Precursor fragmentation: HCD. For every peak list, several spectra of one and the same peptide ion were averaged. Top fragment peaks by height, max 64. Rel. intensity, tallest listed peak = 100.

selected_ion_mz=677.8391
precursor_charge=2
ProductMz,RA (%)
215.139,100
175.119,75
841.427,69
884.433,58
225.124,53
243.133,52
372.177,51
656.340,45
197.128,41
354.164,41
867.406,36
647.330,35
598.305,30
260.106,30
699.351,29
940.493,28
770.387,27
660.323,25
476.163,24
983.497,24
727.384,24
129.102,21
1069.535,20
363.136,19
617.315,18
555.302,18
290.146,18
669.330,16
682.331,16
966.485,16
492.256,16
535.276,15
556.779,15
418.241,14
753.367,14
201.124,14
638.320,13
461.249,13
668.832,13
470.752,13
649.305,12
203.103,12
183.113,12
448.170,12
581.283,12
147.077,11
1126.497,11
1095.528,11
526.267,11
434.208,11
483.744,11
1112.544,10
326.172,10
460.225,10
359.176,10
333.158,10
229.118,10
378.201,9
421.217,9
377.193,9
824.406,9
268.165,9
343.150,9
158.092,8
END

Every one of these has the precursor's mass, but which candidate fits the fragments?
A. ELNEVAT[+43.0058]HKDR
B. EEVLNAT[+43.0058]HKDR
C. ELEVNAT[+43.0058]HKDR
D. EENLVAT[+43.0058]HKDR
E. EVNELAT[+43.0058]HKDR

C = ELEVNAT[+43.0058]HKDR.

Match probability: 99%
Annotated peaks: 158.092 -> y1-NH3, 175.119 -> y1, 201.124 -> int EV-CO, 215.139 -> a2, 225.124 -> b2-H2O, 229.118 -> int EV, 243.133 -> b2, 290.146 -> y2, 354.164 -> b3-H2O, 372.177 -> b3, 418.241 -> y3, 434.208 -> y7-NH3++, 483.744 -> y8-NH3++, 492.256 -> y8++, 555.302 -> y4, 556.779 -> y9++, 638.320 -> b6-H2O, 668.832 -> p-H2O++, 669.330 -> p-NH3++, 682.331 -> y5-NH3, 699.351 -> y5, 753.367 -> y6-NH3, 770.387 -> y6, 867.406 -> y7-NH3, 884.433 -> y7, 966.485 -> y8-NH3, 983.497 -> y8, 1095.528 -> y9-NH3, 1112.544 -> y9